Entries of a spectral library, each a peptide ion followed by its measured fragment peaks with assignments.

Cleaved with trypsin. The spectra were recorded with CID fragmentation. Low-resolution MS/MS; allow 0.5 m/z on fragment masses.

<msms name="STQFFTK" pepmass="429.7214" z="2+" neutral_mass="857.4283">
<mass>143.05 161.08 189.08 234.20 248.14 299.23 317.13 318.82 326.77 335.74 341.05 342.11 386.36 395.10 407.67 411.60 412.30 413.36 416.25 418.17 420.73 464.35 542.37 543.34 549.61 557.41 599.46 611.43 653.43 669.76 670.44 671.43 694.43 712.40</mass>
<rel_int>0.015 0.020 0.048 0.013 0.022 0.012 0.016 0.017 0.022 0.052 0.076 0.018 0.018 0.035 0.010 0.042 0.083 0.017 0.010 0.012 1.000 0.011 0.111 0.015 0.011 0.012 0.014 0.019 0.017 0.015 0.338 0.030 0.012 0.019</rel_int>
<ion>"" "" "b2" "" "y2" "" "" "" "y5-H2O++" "y5++" "" "" "" "" "" "" "" "" "" "" "parent-H2O++" "" "y4" "y4 isotope" "" "" "" "" "" "" "y5" "y5 isotope" "" ""</ion>
</msms>
Estimated probability: 0.99

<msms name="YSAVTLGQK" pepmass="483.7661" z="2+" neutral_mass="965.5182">
<mass>178.10 215.12 223.10 233.03 243.15 251.10 258.22 261.18 304.12 322.18 332.23 358.61 393.24 398.61 410.39 421.26 426.48 445.33 450.50 452.60 453.48 454.48 461.42 465.52 466.36 471.00 471.84 474.11 474.93 518.47 522.58 523.48 546.36 552.68 555.39 565.32 571.64 572.53 577.94 578.64 581.62 594.22 605.31 608.54 614.76 615.55 617.56 620.67 624.60 630.01 635.40 645.45 659.58 668.07 690.48 705.50 716.50 721.53 722.47 723.44 724.39 735.47 803.55 820.46</mass>
<rel_int>0.078 0.077 0.202 0.084 0.144 0.216 0.045 0.043 0.183 0.067 0.091 0.054 0.139 0.046 0.043 0.147 0.045 0.122 0.042 0.046 0.097 0.052 0.117 0.220 0.187 0.123 0.086 0.358 0.806 0.071 0.044 0.062 0.589 0.042 0.047 0.043 0.083 0.092 0.709 0.082 0.112 0.068 0.112 0.057 0.075 0.114 0.080 0.052 0.077 0.082 0.056 0.389 0.073 0.048 0.067 0.047 1.000 0.068 0.189 0.324 0.103 0.079 0.269 0.055</rel_int>
<ion>"" "" "a2 or y4++" "" "" "b2" "y2-NH3" "" "b3-H2O" "b3" "y3" "" "a4 or y8-H2O++" "" "" "b4" "" "y4" "" "" "" "" "" "" "" "" "" "" "parent-H2O++" "" "" "" "y5" "" "" "" "" "" "" "" "" "" "" "" "" "" "" "" "" "" "b6" "y6" "" "" "" "" "y7" "" "" "" "" "" "y8" "b8"</ion>
</msms>
Estimated probability: 0.99